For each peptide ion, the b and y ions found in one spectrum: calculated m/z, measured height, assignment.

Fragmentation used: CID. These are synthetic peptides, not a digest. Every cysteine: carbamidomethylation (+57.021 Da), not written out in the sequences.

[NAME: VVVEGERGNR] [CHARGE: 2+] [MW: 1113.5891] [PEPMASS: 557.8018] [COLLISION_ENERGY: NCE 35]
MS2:
175.119  23% (y1)
199.144  34% (b2)
289.162  3% (y2)
298.213  13% (b3)
316.167  1% (y5++)
344.678  100% (y6++)
346.183  33% (y3)
385.214  6% (b7++)
409.199  8% (y7++)
427.255  7% (b4)
458.733  43% (y8++)
484.277  10% (b5)
502.284  51% (y4)
508.268  83% (y9++)
613.319  17% (b6)
631.327  3% (y5)
688.349  15% (y6)
769.420  20% (b7)
817.391  8% (y7)
826.442  4% (b8)
916.460  15% (y8)
940.485  46% (b9)

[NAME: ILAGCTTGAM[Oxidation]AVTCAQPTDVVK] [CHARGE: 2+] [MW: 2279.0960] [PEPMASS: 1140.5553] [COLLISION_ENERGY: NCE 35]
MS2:
355.234  1% (b4)
460.277  4% (y4)
515.265  3% (b5)
561.324  2% (y5)
609.313  1% (y11++)
616.312  1% (b6)
644.832  1% (y12++)
658.377  91% (y6)
717.360  5% (b7)
718.350  1% (y13++)
774.381  3% (b8)
782.379  1% (y15++)
786.436  15% (y7)
832.903  1% (y16++)
845.419  10% (b9)
857.473  21% (y8)
883.427  5% (y17++)
963.442  6% (y18++)
991.953  24% (y19++)
992.454  24% (b10)
1017.503  31% (y9)
1027.471  26% (y20++)
1063.491  13% (b11)
1118.551  100% (y10)
1162.559  17% (b12)
1217.620  25% (y11)
1263.607  10% (b13)
1288.657  27% (y12)
1423.638  7% (b14)
1435.692  25% (y13)
1494.675  15% (b15)
1506.729  9% (y14)
1563.750  33% (y15)
1622.734  56% (b16)
1664.798  12% (y16)
1765.846  7% (y17)
1820.834  2% (b18)
1925.877  1% (y18)
1935.861  2% (b19)
1982.898  1% (y19)

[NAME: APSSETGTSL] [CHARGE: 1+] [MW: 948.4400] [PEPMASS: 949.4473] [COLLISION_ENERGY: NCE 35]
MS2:
320.182  2% (y3)
343.161  7% (b4)
377.203  3% (y4)
472.204  62% (b5)
478.251  22% (y5)
573.251  40% (b6)
607.293  16% (y6)
630.273  32% (b7)
694.325  22% (y7)
731.321  78% (b8)
781.357  16% (y8)
818.353  61% (b9)
878.410  100% (y9)

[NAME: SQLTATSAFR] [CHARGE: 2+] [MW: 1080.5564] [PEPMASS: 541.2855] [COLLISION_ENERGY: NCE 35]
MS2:
175.119  2% (y1)
216.098  55% (b2)
322.187  10% (y2)
329.182  33% (b3)
377.198  1% (y7++)
393.224  10% (y3)
430.230  18% (b4)
433.740  4% (y8++)
480.257  22% (y4)
497.769  2% (y9++)
501.267  15% (b5)
581.304  42% (y5)
602.314  8% (b6)
652.341  41% (y6)
689.346  4% (b7)
753.389  88% (y7)
760.384  5% (b8)
866.473  100% (y8)
907.452  3% (b9)
994.532  1% (y9)

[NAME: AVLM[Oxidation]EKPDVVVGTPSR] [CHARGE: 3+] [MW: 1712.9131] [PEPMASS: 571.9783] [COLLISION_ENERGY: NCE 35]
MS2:
171.113  2% (b2)
175.119  1% (y1)
180.106  1% (y3++)
230.629  1% (y4++)
259.140  1% (y5++)
262.151  1% (y2)
284.197  3% (b3)
308.674  6% (y6++)
358.208  4% (y7++)
359.204  15% (y3)
393.215  1% (b7++)
407.743  1% (y8++)
431.232  7% (b4)
450.728  2% (b8++)
460.251  20% (y4)
465.256  1% (y9++)
500.263  31% (b9++)
517.273  100% (y5)
549.797  81% (b10++)
560.275  20% (b5)
599.331  70% (b11++)
616.341  47% (y6)
627.842  26% (b12++)
642.351  4% (y12++)
678.366  13% (b13++)
688.370  5% (b6)
715.410  10% (y7)
715.869  10% (y13++)
726.892  48% (b14++)
770.408  1% (b15++)
772.411  9% (y14++)
785.423  1% (b7)
814.478  1% (y8)
900.450  2% (b8)
929.505  1% (y9)
999.518  24% (b9)
1026.558  1% (y10)
1098.586  28% (b10)
1197.655  1% (b11)
1254.676  1% (b12)

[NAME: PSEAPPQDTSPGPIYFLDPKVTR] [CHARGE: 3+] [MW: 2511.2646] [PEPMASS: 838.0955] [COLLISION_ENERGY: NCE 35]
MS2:
252.169  1% (y4++)
276.167  2% (y2)
300.695  7% (y5++)
314.135  4% (b3)
358.208  3% (y6++)
375.235  4% (y3)
385.172  15% (b4)
414.751  1% (y7++)
482.225  6% (b5)
488.285  7% (y8++)
503.330  4% (y4)
569.816  6% (y9++)
579.277  1% (b6)
600.383  32% (y5)
626.358  5% (y10++)
703.396  12% (y12++)
707.336  15% (b7)
715.410  18% (y6)
751.922  27% (y13++)
795.438  24% (y14++)
822.363  23% (b8)
845.962  3% (y15++)
903.475  9% (y16++)
923.411  8% (b9)
967.505  2% (y17++)
975.562  11% (y8)
1010.443  7% (b10)
1016.031  13% (y18++)
1064.557  100% (y19++)
1069.526  5% (b20++)
1100.076  15% (y20++)
1107.495  9% (b11)
1138.625  11% (y9)
1164.517  8% (b12)
1164.597  8% (y21++)
1169.584  6% (b22++)
1251.710  2% (y10)
1261.570  1% (b13)
1348.762  2% (y11)
1374.654  5% (b14)
1405.784  1% (y12)
1502.837  2% (y13)
1537.717  1% (b15)
1589.869  1% (y14)
1690.916  1% (y15)
1797.869  1% (b17)
1912.896  3% (b18)